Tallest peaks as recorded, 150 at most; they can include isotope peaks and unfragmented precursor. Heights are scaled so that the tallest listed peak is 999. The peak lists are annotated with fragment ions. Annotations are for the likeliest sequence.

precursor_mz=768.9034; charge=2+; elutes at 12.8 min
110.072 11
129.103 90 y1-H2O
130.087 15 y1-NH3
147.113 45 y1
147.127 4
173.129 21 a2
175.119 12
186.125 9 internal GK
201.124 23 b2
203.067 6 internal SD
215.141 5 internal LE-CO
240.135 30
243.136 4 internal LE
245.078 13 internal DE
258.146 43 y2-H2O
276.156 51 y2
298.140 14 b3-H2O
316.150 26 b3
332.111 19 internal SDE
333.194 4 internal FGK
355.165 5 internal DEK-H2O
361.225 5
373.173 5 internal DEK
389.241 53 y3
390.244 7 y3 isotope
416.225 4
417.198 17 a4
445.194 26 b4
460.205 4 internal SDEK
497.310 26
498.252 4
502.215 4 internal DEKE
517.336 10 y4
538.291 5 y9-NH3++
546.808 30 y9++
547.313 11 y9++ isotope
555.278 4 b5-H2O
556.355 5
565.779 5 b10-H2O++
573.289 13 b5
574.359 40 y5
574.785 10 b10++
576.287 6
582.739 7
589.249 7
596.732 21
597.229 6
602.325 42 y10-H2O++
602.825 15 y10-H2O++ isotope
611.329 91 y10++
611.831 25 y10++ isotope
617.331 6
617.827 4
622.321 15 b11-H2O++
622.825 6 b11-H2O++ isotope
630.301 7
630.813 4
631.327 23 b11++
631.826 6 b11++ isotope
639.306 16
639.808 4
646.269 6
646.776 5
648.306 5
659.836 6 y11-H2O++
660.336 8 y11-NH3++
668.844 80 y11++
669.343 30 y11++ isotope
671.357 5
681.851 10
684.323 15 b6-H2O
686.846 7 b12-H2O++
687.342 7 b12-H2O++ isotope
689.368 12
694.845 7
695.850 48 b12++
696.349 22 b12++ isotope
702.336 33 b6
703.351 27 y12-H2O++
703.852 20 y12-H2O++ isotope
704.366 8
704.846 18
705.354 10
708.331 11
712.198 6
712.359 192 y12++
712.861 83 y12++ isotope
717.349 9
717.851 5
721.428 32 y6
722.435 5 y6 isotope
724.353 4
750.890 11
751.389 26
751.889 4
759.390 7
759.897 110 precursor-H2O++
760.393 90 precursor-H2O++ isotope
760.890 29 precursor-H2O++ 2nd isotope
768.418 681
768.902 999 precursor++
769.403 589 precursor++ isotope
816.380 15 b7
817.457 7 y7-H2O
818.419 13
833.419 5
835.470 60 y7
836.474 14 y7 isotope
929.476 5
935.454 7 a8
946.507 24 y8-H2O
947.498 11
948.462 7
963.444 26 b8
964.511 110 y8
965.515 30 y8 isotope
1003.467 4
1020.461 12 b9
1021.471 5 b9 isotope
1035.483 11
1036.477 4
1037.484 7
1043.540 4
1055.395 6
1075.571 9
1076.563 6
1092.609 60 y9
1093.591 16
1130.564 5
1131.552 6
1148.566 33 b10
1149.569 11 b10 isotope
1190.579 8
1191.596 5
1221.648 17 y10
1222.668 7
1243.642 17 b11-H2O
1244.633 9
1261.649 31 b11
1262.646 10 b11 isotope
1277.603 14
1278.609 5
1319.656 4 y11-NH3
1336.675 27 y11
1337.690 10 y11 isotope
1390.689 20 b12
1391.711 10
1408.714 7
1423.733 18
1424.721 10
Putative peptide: ISDEKENFGKLEK 0.99
Modified residues: none; Calculated mass: 1535.7831 Da; Explained intensity: 75%; Bonds covered: 12 of 12; Protein: Arginine--tRNA ligase (argS, Q6LYG5); Species: Methanococcus maripaludis; Order not fixed by the main ion series: none

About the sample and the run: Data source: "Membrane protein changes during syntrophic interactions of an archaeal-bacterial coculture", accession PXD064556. The study covers Nitratidesulfovibrio vulgaris str. Hildenborough and Methanococcus maripaludis S2. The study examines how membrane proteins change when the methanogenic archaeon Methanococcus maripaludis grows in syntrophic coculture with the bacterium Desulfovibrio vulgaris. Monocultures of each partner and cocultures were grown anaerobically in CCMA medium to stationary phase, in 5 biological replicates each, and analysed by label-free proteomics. Sample details: material: whole cells; medium: CCMA medium, anaerobic, 37 °C; time: stationary phase. Proteins were proteolysed with trypsin. Peptides were fragmented with HCD and the spectra were recorded on Orbitrap Exploris 480.